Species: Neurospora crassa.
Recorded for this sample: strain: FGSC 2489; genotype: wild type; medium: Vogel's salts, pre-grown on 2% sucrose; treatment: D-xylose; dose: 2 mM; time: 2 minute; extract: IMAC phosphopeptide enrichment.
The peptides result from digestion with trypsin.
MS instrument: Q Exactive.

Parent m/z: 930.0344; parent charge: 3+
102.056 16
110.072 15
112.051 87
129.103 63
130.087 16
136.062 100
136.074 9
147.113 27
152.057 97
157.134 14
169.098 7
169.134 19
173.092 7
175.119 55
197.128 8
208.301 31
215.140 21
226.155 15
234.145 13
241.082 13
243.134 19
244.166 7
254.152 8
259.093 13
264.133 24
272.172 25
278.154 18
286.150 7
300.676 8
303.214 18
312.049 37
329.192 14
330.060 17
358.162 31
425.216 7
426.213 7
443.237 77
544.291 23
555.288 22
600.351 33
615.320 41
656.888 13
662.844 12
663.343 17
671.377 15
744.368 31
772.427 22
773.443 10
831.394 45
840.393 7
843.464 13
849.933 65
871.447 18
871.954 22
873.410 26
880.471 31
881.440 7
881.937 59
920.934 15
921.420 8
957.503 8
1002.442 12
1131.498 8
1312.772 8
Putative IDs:
1. IEDLES(+79.97)HDGHDAEEEEEEATPGGGR (90%)
Calculated mass: 2787.0781 Da | Error: +1.2 ppm | Matched intensity: 26% | Bond coverage: 10 of 24 | Protein match: Plasma membrane ATPase (pma-1, P07038) | Precursor neutral mass: 2787.081 Da | Order taken from the database: I1-E2, L4-E14, P21-G24
Peak annotations: 102.056 -> imm(E), 110.072 -> imm(H), 175.119 -> y1+, 215.140 -> a2+, 243.134 -> b2+, 264.133 -> y6-NH3++, 358.162 -> b3+, 426.213 -> y5-NH3+, 443.237 -> y5+, 544.291 -> y6+, 615.320 -> y7+, 744.368 -> y8+, 873.410 -> y9+, 1002.442 -> y10+, 1131.498 -> y11+